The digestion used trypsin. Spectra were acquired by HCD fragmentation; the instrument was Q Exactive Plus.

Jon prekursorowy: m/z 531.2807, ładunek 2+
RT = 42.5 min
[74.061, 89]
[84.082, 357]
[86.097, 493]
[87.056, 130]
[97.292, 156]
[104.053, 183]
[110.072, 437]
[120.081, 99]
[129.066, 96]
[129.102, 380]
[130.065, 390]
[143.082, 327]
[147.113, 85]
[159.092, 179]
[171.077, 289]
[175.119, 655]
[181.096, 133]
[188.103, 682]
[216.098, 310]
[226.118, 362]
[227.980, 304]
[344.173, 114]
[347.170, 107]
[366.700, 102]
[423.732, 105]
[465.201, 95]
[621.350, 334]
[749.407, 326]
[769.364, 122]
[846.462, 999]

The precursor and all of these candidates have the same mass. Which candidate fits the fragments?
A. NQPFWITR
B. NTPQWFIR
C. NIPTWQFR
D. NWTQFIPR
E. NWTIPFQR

B fits best.

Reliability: near certain, 98%
Fragment assignments:
  74.061 imm(T)
  86.097 imm(L/I)
  87.056 a1
  120.081 imm(F)
  159.092 imm(W)
  175.119 y1
  188.103 a2
  216.098 b2
  226.118 internal PQ
  423.732 y6++
  621.350 y4
  749.407 y5
  846.462 y6